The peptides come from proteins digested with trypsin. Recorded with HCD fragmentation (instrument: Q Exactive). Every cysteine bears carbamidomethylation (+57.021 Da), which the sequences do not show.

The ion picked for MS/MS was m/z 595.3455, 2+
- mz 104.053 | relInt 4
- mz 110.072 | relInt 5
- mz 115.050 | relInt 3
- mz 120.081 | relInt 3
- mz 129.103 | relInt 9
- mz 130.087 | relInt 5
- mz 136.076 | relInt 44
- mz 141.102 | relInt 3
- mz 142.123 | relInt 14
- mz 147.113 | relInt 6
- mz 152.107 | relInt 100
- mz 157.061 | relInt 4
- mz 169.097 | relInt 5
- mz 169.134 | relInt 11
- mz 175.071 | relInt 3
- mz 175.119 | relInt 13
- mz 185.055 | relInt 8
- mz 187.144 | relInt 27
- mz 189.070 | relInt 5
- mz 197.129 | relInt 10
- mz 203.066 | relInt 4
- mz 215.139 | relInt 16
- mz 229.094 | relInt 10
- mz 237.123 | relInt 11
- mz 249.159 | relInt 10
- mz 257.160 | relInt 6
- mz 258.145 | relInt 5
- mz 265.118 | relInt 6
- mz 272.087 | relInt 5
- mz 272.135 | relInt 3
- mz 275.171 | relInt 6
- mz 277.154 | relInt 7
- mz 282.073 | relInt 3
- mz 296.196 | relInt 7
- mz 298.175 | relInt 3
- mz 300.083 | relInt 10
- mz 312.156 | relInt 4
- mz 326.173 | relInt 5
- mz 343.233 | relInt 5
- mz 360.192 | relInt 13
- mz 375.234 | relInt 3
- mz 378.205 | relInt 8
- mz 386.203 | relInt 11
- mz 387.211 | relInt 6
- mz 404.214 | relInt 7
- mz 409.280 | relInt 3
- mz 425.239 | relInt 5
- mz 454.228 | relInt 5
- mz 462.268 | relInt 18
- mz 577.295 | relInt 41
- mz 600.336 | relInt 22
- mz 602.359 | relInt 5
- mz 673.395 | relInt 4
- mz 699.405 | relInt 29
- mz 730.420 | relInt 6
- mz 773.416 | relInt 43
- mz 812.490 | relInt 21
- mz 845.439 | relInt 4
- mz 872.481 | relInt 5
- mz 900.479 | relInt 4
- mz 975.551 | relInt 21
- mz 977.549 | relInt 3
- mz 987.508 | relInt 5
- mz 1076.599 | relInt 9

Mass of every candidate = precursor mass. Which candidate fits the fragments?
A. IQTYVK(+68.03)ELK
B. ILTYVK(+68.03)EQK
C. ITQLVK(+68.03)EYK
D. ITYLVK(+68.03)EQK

Option D: ITYLVK(+68.03)EQK. Matching b and y ions: 2 for A, 6 for B, 4 for C and 10 for D.

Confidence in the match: almost certain
What each peak is: y1 = 147.113, y2 = 275.171, y3 = 404.214, y4 = 600.336, y5 = 699.405, y6 = 812.490, y7 = 975.551, y8 = 1076.599, b2 = 215.139, b3 = 378.205, y1-H2O = 129.103, y1-NH3 = 130.087, y2-H2O = 257.160, y2-NH3 = 258.145, y3-H2O = 386.203, b2-H2O = 197.129, b3-H2O = 360.192, a2 = 187.144, int LVK(+68.03) = 409.280, int VK(+68.03)E = 425.239, int K(+68.03)EQ = 454.228, imm. Y = 136.076